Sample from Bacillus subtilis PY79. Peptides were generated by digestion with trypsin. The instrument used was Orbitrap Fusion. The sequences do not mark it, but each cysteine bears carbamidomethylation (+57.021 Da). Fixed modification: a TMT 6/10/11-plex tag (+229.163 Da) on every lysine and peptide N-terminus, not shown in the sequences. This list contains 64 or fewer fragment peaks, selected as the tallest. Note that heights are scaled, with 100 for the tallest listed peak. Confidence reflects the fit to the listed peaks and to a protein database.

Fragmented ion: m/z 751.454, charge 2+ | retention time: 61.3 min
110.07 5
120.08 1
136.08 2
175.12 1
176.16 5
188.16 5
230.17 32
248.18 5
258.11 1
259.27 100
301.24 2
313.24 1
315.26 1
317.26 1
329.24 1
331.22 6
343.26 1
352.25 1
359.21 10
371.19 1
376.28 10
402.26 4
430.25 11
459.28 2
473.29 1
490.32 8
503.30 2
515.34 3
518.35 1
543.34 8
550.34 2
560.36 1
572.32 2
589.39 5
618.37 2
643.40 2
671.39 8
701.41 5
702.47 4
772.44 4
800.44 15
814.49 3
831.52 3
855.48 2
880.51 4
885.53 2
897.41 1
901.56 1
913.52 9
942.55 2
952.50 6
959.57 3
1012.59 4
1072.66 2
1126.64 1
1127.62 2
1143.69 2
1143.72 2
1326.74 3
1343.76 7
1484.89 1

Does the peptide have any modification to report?
None.

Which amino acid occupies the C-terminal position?
K, lysine.

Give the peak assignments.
{"376.28": "y1", "490.32": "y2", "589.39": "y3", "702.47": "y4", "831.52": "y5", "959.57": "y6", "1072.66": "y7", "1143.69": "y8", "359.21": "b1", "430.25": "b2", "543.34": "b3", "671.39": "b4", "800.44": "b5", "913.52": "b6", "1012.59": "b7", "1126.64": "b8", "473.29": "y2-NH3", "814.49": "y5-NH3", "942.55": "y6-NH3", "331.22": "a1", "402.26": "a2", "515.34": "a3", "643.40": "a4", "772.44": "a5", "885.53": "a6", "371.19": "internal-LQE", "230.17": "whole tag"}

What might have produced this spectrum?
EALQELVNK - 99%

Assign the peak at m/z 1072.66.
At m/z 1072.66: y7, corresponding to the last 7 residues (LQELVNK), charge 1+.

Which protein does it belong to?
Thioredoxin (trxA, P14949), residues 94 to 102.

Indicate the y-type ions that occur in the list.
y1, y2, y3, y4, y5, y6, y7 and y8.